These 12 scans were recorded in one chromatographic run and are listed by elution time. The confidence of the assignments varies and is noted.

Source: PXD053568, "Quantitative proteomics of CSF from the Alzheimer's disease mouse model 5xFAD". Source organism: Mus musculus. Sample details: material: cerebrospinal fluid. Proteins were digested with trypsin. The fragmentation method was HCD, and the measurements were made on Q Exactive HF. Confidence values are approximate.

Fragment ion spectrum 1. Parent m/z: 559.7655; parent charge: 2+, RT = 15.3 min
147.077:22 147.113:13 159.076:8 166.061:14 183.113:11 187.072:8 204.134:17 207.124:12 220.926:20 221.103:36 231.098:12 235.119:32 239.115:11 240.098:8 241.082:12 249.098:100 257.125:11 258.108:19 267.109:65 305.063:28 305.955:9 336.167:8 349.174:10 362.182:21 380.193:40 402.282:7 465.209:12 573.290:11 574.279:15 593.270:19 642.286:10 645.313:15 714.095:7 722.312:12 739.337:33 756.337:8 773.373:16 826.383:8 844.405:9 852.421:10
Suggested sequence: EHIPHTEQQ
Estimated confidence: 0.99
Monoisotopic mass: 1117.5152 Da; Explained intensity: 63%; Bond coverage: 4 of 8; Stretches of unproven order: E1-H2, H5-Q8
Ions assigned:
147.077	y_1
207.124	internal-PH-CO
231.098	internal-TE
235.119	internal-PH
239.115	a_2
249.098	b_2-H2O
257.125	y_2-H2O
258.108	y_2-NH3
267.109	b_2
336.167	internal-PHT
349.174	b_6-H2O²⁺
362.182	b_3-H2O
380.193	b_3
465.209	internal-PHTE
593.270	internal-PHTEQ
642.286	y_5
722.312	y_6-NH3
739.337	y_6
826.383	b_7-H2O
852.421	y_7

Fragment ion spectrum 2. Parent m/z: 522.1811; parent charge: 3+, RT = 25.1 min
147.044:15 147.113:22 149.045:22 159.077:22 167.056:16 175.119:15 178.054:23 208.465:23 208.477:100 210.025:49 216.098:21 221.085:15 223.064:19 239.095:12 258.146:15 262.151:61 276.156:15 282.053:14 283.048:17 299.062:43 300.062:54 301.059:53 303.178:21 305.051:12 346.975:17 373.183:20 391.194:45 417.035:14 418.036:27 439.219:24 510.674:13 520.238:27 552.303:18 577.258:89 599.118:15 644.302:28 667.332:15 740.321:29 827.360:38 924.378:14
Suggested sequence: ASEEEPEYGEESR, carrying an iron(III) ion in place of three protons (+52.911 Da) at an undetermined site
Estimated confidence: 0.90
Ions assigned:
159.077	b_2
175.119	y_1
262.151	y_2
373.183	y_3-H2O
391.194	y_3
520.238	y_4
577.258	y_5
599.118	b_5
740.321	y_6

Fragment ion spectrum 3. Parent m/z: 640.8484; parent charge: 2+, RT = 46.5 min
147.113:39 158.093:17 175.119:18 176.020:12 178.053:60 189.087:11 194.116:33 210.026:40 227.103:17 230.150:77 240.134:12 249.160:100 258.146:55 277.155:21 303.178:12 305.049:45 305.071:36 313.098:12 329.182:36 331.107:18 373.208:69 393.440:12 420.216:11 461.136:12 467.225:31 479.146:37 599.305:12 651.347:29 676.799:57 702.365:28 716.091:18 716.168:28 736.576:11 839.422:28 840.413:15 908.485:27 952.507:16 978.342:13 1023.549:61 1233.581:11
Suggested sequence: (+57.02)-TVAIHTLDPEK
Estimated confidence: 0.65
Ions assigned:
147.113	y_1
230.150	a_2
240.134	b_2-H2O
258.146	b_2
329.182	b_3
373.208	y_3
420.216	y_7²⁺
467.225	internal-HTLD
702.365	y_6
839.422	y_7
908.485	b_8
952.507	y_8
1023.549	y_9

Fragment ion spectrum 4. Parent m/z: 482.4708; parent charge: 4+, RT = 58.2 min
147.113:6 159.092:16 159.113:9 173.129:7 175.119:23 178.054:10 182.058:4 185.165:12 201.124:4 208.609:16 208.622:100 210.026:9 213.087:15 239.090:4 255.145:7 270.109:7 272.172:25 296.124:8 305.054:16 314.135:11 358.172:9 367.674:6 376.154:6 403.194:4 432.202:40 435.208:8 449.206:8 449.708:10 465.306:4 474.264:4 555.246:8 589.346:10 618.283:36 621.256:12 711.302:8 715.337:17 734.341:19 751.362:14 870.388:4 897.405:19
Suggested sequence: SVHC(+57.02)HLYPDTPWC(+57.02)PR with an M+2 precursor
Estimated confidence: 0.99
Monoisotopic mass: 1923.8509 Da; Explained intensity: 55%; Bond coverage: 9 of 14; Stretches of unproven order: S1-H5, P8-D9
Ions assigned:
159.092	immonium W
159.113	a_2
175.119	y_1
213.087	internal-PD
255.145	y_2-NH3
272.172	y_2
296.124	internal-PDT-H2O
314.135	internal-PDT
358.172	y_5²⁺
367.674	b_6²⁺
376.154	internal-YPD
432.202	y_3
449.206	b_7²⁺
449.708	b_7²⁺ iso1
555.246	b_9²⁺
618.283	y_4
621.256	b_5
715.337	y_5
734.341	b_6
897.405	b_7

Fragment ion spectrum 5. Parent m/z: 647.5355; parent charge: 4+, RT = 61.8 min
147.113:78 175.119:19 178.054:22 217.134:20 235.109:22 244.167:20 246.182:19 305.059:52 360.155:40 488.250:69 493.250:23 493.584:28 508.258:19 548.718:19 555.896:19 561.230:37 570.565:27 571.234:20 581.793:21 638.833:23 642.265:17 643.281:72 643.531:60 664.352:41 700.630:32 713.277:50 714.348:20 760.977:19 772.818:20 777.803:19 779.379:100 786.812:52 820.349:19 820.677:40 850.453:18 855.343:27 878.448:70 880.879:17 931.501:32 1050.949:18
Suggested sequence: KPFDPENTEEAEFHVDESTTVK, carrying a calcium ion in place of two protons (+37.947 Da) at an undetermined site
Estimated confidence: 0.40
Ions assigned:
147.113	y_1
246.182	y_2
360.155	internal-PFD
488.250	b_4
508.258	y_9²⁺
570.565	b_14³⁺
571.234	internal-PENTE
581.793	y_10²⁺
643.281	precursor-NH3⁴⁺
643.531	precursor-NH3⁴⁺ iso1
664.352	y_6
700.630	y_18³⁺
713.277	b_12²⁺
714.348	b_6
777.803	b_13-H2O²⁺
779.379	y_7
786.812	b_13²⁺
820.349	y_21³⁺
820.677	y_21³⁺ iso1
855.343	b_14²⁺
878.448	y_8

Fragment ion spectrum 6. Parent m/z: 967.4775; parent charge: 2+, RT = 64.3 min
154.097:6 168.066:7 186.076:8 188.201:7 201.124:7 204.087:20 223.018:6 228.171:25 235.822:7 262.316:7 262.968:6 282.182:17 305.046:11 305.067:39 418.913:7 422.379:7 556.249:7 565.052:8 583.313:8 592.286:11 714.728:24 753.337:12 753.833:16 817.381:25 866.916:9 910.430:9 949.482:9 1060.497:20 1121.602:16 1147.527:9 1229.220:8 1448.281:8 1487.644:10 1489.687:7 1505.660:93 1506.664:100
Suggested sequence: ISVKPTC(+57.02)SPGWQGWSSR with an M+1 precursor
Estimated confidence: 0.90
Monoisotopic mass: 1931.9312 Da; Explained intensity: 57%; Bond coverage: 7 of 16; Stretches of unproven order: P5-C7, P9-Q12, G13-R17
Ions assigned:
201.124	b_2
282.182	b_3-H2O
592.286	y_5
753.337	y_13²⁺
753.833	y_13²⁺ iso1
817.381	y_14²⁺
866.916	y_15²⁺
910.430	y_16²⁺
1060.497	y_9
1147.527	y_10
1487.644	y_13-H2O
1505.660	y_13
1506.664	y_13 iso1

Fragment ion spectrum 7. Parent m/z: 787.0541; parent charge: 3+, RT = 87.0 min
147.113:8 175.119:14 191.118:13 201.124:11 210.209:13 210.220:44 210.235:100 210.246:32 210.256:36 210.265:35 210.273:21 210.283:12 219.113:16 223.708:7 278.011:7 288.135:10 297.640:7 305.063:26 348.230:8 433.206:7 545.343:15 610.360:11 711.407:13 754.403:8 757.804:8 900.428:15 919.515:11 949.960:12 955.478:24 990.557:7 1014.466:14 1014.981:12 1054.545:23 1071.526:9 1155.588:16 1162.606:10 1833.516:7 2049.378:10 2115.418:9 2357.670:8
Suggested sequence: AFLEVNEEGSEAAASTSVVITGR plus a sodium ion in place of a proton (+21.982 Da), site not determined
Estimated confidence: 0.40
Ions assigned:
175.119	y_1
191.118	a_2
219.113	b_2
545.343	y_5
900.428	y_18²⁺
919.515	y_9
949.960	y_19²⁺
990.557	y_10
1014.466	y_20²⁺

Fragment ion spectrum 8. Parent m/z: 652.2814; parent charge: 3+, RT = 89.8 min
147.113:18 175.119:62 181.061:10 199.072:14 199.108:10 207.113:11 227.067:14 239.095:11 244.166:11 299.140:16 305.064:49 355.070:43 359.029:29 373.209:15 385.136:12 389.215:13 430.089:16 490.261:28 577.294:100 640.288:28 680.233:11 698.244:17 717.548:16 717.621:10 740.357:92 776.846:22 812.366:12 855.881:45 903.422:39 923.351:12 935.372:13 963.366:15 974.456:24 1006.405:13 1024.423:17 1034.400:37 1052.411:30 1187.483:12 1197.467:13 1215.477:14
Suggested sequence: no peptide assigned

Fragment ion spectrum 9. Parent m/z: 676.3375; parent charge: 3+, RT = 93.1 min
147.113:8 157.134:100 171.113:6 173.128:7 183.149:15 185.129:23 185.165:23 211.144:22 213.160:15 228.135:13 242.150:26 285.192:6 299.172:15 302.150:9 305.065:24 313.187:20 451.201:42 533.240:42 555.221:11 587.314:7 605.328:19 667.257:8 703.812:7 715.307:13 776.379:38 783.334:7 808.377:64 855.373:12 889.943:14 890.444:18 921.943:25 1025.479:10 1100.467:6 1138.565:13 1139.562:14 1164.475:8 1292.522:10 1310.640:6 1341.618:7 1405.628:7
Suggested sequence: AIGAVPLIQGEYM(+15.99)IPC(+57.02)EK and a sodium ion in place of a proton (+21.982 Da), position not fixed by the fragments
Estimated confidence: 0.90
Ions assigned:
147.113	y_1
157.134	a_2
171.113	internal-IG
183.149	internal-PL-CO
185.129	b_2
211.144	internal-PL
228.135	internal-GAV
242.150	b_3
285.192	a_4
299.172	internal-IQG
313.187	b_4
533.240	y_4
776.379	y_13-CH4SO²⁺
808.377	y_13²⁺
889.943	y_16-CH4SO²⁺
890.444	y_16-CH4SO²⁺ iso1
921.943	y_16²⁺
1100.467	y_9-CH4SO
1164.475	y_9
1292.522	y_10
1341.618	y_11-CH4SO
1405.628	y_11

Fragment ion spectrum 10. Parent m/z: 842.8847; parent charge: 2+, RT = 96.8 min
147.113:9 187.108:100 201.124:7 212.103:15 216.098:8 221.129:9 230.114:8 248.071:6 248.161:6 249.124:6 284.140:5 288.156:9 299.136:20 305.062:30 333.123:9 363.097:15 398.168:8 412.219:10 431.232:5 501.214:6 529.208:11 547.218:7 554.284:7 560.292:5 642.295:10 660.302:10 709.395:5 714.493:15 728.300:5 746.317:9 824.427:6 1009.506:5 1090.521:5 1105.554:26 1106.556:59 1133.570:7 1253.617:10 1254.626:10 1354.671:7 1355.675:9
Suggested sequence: SC(+57.02)DLALLETYC(+57.02)ATPA
Estimated confidence: 0.90
Monoisotopic mass: 1683.7484 Da; Explained intensity: 35%; Bond coverage: 6 of 14; Stretches of unproven order: S1-C2, L4-A5, L7-A12, P14-A15
Ions assigned:
187.108	y_2
248.071	b_2
288.156	y_3
333.123	internal-C(+57.02)AT
363.097	b_3
501.214	y_5-H2O
529.208	b_5-H2O
547.218	b_5
642.295	b_6-H2O
660.302	b_6

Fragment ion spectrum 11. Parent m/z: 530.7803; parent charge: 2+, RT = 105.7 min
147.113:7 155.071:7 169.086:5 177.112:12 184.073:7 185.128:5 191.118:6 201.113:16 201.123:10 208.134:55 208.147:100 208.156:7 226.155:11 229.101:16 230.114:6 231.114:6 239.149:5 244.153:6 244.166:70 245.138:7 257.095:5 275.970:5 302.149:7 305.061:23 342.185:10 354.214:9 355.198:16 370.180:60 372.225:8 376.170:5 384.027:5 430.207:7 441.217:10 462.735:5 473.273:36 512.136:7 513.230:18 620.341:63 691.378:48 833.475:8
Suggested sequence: C(+39.99)LLAFTQPK
Estimated confidence: 0.75
Ions assigned:
147.113	y_1
185.128	internal-LA
226.155	y_2-H2O
229.101	a_2
230.114	internal-TQ
244.166	y_2
257.095	b_2
342.185	a_3
354.214	y_3-H2O
355.198	y_3-NH3
370.180	b_3
372.225	y_3
441.217	b_4
473.273	y_4
620.341	y_5
691.378	y_6

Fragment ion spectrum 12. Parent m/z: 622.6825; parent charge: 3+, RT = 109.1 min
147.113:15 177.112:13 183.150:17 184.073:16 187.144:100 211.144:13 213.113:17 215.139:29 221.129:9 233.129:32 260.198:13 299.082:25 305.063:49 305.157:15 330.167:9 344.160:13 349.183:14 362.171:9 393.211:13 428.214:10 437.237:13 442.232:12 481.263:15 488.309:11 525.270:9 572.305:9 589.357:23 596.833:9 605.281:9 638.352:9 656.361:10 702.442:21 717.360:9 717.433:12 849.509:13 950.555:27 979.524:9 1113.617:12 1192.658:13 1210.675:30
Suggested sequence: TISGSPLPYTFITVEIK
Estimated confidence: 0.99
Monoisotopic mass: 1865.0186 Da; Explained intensity: 60%; Bond coverage: 10 of 16; Stretches of unproven order: T1-I2, S3-L7, V14-E15
Ions assigned:
147.113	y_1
183.150	internal-PL-CO
187.144	a_2
211.144	internal-PL
215.139	b_2
260.198	y_2
330.167	internal-TVE
344.160	internal-PYT-H2O
362.171	internal-PYT
428.214	b_5-H2O
488.309	y_4
525.270	b_6-H2O
572.305	internal-PLPYT
589.357	y_5
596.833	y_10-H2O²⁺
638.352	b_7-H2O
656.361	b_7
702.442	y_6
849.509	y_7
950.555	y_8
1113.617	y_9
1192.658	y_10-H2O
1210.675	y_10